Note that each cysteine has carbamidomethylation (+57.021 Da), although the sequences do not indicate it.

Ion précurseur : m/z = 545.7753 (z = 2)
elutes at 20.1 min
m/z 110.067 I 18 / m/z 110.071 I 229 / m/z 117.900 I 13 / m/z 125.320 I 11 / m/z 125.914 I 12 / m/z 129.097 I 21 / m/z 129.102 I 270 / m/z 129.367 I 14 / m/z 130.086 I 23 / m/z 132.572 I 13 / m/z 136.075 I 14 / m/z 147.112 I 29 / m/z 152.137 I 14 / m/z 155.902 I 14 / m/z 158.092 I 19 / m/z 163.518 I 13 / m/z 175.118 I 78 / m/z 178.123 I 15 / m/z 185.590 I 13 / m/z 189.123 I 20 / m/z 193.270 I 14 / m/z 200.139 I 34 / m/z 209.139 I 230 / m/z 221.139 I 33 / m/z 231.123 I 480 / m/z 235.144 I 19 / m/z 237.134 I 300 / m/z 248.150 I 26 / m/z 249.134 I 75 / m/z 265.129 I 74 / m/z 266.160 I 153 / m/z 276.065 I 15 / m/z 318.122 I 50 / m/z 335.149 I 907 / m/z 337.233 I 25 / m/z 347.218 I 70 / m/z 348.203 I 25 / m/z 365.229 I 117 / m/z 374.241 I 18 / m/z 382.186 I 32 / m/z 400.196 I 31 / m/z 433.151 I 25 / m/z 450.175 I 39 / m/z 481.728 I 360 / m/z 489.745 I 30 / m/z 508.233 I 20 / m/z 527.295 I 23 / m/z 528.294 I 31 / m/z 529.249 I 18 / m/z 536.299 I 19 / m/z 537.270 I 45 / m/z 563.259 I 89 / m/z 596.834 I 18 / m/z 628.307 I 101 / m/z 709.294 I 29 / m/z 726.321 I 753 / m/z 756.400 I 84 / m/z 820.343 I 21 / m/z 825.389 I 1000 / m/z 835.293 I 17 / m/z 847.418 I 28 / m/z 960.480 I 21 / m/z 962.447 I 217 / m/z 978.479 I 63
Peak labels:
  110.071 H immonium
  136.075 Y immonium
  158.092 y_1-NH3
  175.118 y_1
  209.139 int. HV-CO
  237.134 int. HV
  248.150 b_2-H2O
  249.134 b_2-NH3
  266.160 b_2
  276.065 int. DC
  318.122 y_2-NH3
  335.149 y_2
  337.233 a_3
  347.218 b_3-H2O
  348.203 b_3-NH3
  365.229 b_3
  400.196 int. HVY
  433.151 y_3-NH3
  450.175 y_3
  481.728 y_7++
  528.294 b_4
  563.259 y_4
  709.294 y_5-NH3
  726.321 y_5
  756.400 b_6
  825.389 y_6
  962.447 y_7
Candidate: KHVYLDCR
Assignment confidence: 0.99
Modifications: only the fixed ones
Precursor error: -2.7 ppm
Share of listed intensity explained: 75%
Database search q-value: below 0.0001
Precursor neutral mass: 1089.536 Da
Stretches of unproven order: none

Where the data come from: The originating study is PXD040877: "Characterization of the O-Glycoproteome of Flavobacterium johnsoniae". The specimen is from Flavobacterium johnsoniae UW101. Recorded for this sample: strain: UW101; extract: SDS-PAGE gel bands, trypsin digest. For digestion, trypsin was used. Data acquired on Orbitrap Fusion Lumos.